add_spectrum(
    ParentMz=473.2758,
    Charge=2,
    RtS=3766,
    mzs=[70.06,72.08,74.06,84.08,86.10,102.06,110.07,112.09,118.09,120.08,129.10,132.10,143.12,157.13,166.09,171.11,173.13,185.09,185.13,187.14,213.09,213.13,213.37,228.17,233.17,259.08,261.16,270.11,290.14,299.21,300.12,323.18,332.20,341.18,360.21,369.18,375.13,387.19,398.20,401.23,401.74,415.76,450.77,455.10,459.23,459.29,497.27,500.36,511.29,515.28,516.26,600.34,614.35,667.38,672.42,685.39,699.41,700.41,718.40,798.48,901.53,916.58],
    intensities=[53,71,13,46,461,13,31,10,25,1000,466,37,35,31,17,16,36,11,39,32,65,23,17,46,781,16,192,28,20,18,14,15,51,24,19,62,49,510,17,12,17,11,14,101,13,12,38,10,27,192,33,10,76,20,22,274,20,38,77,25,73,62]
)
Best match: FLAVKPDGV [very strong]
Chemical formula: C45H72N10O12
Backbone bonds with an ion: 7 of 8
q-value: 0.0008
Protein's organism: Homo sapiens
Order not shown by the fragments: D7-G8
Ion assignments: 70.06 (imm P), 72.08 (imm V), 84.08 (imm K-17), 86.10 (imm L/I), 118.09 (y1), 120.08 (imm F), 143.12 (int. AV-28), 157.13 (int. LA-28), 171.11 (int. AV), 185.09 (int. PD-28), 185.13 (int. LA), 213.09 (int. PD), 228.17 (int. VK), 233.17 (a2), 261.16 (b2), 270.11 (int. PDG), 290.14 (y3), 299.21 (int. AVK), 332.20 (b3), 341.18 (int. KPD), 369.18 (y4-18), 387.19 (y4), 398.20 (int. KPDG), 497.27 (y5-18), 515.28 (y5), 614.35 (y6), 667.38 (y7-18), 685.39 (y7), 798.48 (y8)

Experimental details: Sample origin: Homo sapiens. Sample conditions: extract: MHC class I immunoprecipitated peptides. Enzyme: none (no digestion step). Data acquired on orbitrap.